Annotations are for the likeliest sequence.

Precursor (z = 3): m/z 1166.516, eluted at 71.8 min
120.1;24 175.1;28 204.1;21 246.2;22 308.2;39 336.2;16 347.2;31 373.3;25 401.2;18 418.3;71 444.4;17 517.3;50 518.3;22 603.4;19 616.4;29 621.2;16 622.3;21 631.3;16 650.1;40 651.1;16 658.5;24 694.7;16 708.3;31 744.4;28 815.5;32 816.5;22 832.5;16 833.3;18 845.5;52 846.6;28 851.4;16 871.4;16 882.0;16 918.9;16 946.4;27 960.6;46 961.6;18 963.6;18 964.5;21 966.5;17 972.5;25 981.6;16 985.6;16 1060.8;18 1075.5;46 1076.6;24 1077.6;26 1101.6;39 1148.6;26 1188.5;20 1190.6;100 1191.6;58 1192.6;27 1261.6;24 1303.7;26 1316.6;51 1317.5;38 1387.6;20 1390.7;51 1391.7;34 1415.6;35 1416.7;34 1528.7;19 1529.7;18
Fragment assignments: [(175.1, "y1 +R"), (246.2, "y2 +A"), (347.2, "y3 +T"), (418.3, "y4 +A"), (517.3, "y5 +V"), (616.4, "y6 +V"), (744.4, "y7 +Q"), (845.5, "y8 +T"), (960.6, "y9 +D"), (1075.5, "y10 +D"), (1190.6, "y11 +D"), (1303.7, "y12 +L"), (1390.7, "y13 +S"), (985.6, "y18++"), (336.2, "b2 +[Carbamidomethyl]-DY"), (972.5, "b7"), (1101.6, "b8 +E"), (1188.5, "b9 +S"), (1316.6, "b10 +Q"), (1415.6, "b11 +V"), (708.3, "b11++"), (1528.7, "b12 +I"), (815.5, "b13++ +T"), (401.2, "y4-NH3"), (308.2, "a2"), (1387.6, "a11"), (120.1, "Imm-F"), (518.3, "y5 isotope"), (846.6, "y8 isotope"), (961.6, "y9 isotope"), (1076.6, "y10 isotope"), (1191.6, "y11 isotope"), (1317.5, "b10 isotope"), (1391.7, "y13 isotope"), (1416.7, "b11 isotope"), (1529.7, "b12 isotope")]
Best hit: [Carbamidomethyl]-DYDSYRDESQVITSDFESLDDDTQVVATAR (speculative); alternatively D[Carbamidomethyl]YDSYRDESQVITSDFESLDDDTQVVATAR (speculative)
Neutral mass: 3496.526 Da

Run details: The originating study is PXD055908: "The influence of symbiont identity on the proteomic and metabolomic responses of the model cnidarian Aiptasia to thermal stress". In terms of species, the sample is from Exaiptasia diaphana. Sample conditions: material: host tissue fraction (symbionts removed). Digested with trypsin. These are HCD spectra acquired on Orbitrap Fusion Lumos. Expect fragment mass errors of up to 0.5 m/z.